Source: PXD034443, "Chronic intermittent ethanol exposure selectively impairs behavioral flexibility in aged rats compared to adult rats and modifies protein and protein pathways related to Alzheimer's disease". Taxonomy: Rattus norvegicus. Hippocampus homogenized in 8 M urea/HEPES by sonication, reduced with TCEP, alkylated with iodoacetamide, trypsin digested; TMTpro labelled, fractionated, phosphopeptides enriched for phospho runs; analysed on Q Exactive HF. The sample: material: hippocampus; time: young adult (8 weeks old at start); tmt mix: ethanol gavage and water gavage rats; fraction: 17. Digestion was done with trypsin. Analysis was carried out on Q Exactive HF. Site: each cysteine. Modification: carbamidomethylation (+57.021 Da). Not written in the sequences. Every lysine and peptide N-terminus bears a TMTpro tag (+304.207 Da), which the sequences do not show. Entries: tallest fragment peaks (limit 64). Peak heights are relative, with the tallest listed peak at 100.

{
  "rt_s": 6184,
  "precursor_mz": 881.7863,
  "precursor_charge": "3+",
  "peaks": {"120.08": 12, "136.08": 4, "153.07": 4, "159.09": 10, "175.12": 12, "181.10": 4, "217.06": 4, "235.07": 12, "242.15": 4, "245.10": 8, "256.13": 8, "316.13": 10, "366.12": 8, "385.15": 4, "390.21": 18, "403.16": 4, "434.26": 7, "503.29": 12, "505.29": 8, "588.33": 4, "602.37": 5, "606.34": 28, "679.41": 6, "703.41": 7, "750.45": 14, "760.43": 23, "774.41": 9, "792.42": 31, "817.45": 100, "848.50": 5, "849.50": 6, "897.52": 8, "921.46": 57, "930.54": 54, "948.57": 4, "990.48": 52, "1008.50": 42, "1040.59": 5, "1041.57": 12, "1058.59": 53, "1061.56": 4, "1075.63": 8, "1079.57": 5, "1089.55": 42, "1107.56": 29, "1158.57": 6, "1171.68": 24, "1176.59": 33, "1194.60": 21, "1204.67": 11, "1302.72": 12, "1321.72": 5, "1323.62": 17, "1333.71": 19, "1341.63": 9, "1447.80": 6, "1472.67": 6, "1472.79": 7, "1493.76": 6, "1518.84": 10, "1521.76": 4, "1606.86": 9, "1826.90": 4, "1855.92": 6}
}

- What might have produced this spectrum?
  EATWESVSM(ox)MLQLGGTVIGSAR
Match probability: 99%

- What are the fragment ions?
  159.09 immonium W
175.12 y_1
217.06 int SM(ox)-18
235.07 int SM(ox)
242.15 int LQ
366.12 int SM(ox)M
385.15 int WES-18
390.21 y_4
403.16 int WES
434.26 b_1
503.29 y_5
505.29 b_2
588.33 b_3-18
602.37 y_6
606.34 b_3
703.41 y_7
760.43 y_8
774.41 b_4-18
792.42 b_4
817.45 y_9
921.46 b_5
930.54 y_10
990.48 b_6-18
1008.50 b_6
1040.59 y_11-18
1041.57 y_11-17
1058.59 y_11
1079.57 a_7
1089.55 b_7-18
1107.56 b_7
1171.68 y_12
1176.59 b_8-18
1194.60 b_8
1302.72 y_13
1323.62 b_9-18
1341.63 b_9
1472.67 b_10
1472.79 y_15-64
1521.76 b_11-64
1826.90 b_13

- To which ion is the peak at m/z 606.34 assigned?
  The ion at m/z 606.34 is b_3, corresponding to the first 3 residues (EAT), charge 1+.